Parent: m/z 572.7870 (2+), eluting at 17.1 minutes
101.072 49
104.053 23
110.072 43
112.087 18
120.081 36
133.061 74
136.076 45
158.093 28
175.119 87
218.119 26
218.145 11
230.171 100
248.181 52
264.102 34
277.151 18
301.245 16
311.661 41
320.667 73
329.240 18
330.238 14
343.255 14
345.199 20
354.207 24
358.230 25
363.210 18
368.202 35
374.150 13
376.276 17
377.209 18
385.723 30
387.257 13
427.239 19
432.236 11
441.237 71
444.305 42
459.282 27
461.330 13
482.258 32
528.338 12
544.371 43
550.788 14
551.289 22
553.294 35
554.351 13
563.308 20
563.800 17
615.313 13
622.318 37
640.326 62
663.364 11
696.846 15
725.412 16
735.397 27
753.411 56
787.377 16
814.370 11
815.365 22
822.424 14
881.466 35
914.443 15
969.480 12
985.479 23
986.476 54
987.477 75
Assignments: 230.171 (cleaved tag), 133.061 (y1), 320.667 (b4++), 441.237 (b6++), 640.326 (b4), 753.411 (b5), 101.072 (imm. Q), 110.072 (imm. H), 311.661 (b4-H2O++), 622.318 (b4-H2O), 368.202 (b5-H2O++), 881.466 (b6), 553.294 (b3), 264.102 (y2), 482.258 (b2), 735.397 (b5-H2O), 104.053 (imm. M), 345.199 (b1), 377.209 (b5++), 725.412 (a5), 374.150 (y3-H2O), 432.236 (b6-H2O++)
Rank 1: (+229.16)-DHASIQMN - 0.99
Mods: a TMT 6/10/11-plex tag on the N-terminus | Monoisotopic mass: 1143.5545 Da | Precursor error: +4.3 ppm | Explained intensity: 47% | Backbone bonds with an ion: 7 of 7 | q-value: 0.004 | Observed mass: 1143.559 Da | Peptide ends: one end was not made by the enzyme | Stretches of unproven order: none

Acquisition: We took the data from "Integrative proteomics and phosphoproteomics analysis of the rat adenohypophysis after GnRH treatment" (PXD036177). The analysed material came from Rattus norvegicus. Proteolysis was carried out with trypsin. The instrument was Q Exactive HF, and the fragmentation method was HCD.